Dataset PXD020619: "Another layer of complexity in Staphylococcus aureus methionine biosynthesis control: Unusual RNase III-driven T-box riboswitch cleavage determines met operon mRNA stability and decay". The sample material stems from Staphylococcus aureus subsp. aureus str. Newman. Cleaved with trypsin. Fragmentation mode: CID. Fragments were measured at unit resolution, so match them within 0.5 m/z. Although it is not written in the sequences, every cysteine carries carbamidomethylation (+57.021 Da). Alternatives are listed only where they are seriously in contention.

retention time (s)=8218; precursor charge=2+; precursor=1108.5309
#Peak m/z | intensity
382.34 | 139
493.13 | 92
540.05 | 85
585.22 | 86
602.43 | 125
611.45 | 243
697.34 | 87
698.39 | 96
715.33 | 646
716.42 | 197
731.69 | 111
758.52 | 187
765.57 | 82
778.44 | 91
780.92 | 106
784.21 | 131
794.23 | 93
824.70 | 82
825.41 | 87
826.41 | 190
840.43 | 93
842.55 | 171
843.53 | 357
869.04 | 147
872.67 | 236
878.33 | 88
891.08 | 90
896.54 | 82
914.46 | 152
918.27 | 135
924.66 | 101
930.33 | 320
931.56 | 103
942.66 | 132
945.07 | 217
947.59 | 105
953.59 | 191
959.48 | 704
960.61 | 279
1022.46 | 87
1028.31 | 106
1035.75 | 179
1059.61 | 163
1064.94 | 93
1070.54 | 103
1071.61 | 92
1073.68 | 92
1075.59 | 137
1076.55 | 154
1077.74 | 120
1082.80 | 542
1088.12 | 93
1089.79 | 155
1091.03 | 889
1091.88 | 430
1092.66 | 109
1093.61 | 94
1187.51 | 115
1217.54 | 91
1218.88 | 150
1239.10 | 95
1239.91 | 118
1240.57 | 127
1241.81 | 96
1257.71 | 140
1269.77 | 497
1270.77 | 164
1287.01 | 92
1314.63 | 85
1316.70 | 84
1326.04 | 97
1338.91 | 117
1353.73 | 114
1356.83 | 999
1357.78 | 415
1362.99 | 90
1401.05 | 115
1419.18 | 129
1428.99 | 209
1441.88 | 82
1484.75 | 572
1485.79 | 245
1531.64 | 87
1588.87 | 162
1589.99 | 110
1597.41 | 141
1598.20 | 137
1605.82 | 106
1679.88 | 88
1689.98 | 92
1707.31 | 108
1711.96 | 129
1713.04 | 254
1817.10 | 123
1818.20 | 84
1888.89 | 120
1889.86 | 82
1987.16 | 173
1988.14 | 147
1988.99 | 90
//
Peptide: QFNDNLQSYFSNFTQAVGK(+8) (0.99)
Molecular formula: C93[13C]6H142N24[15N]2O32 | Intensity explained: 42% | Bond coverage: 9 of 18 | Protein: CamS sex pheromone cAM373 (camS, A0A0H3KHJ9) | Stretches of unproven order: Q1-D4, N5-L6, Y9-F10, T14-Q15, A16-K19
Fragment matches: y12+ 1356.83 | y9+ 959.48 | b6-NH3+ 715.33 | y13+ 1484.75 | y11+ 1269.77 | y12+ isotope 1357.78 | b7-NH3+ 843.53 | b8-NH3+ 930.33 | y9+ isotope 960.61 | y13+ isotope 1485.79 | y6+ 611.45 | y8+ 872.67 | b6-NH3+ isotope 716.42 | y7+ 758.52 | b7-H2O+ 842.55 | y11+ isotope 1270.77 | b10+ 1257.71 | y4+ 382.34 | y15+ 1711.96 | b10-NH3+ 1240.57 | b5-NH3+ 602.43 | b16-NH3+ 1888.89 | b13+ 1605.82 | b8+ 947.59 | b16-NH3+ isotope 1889.86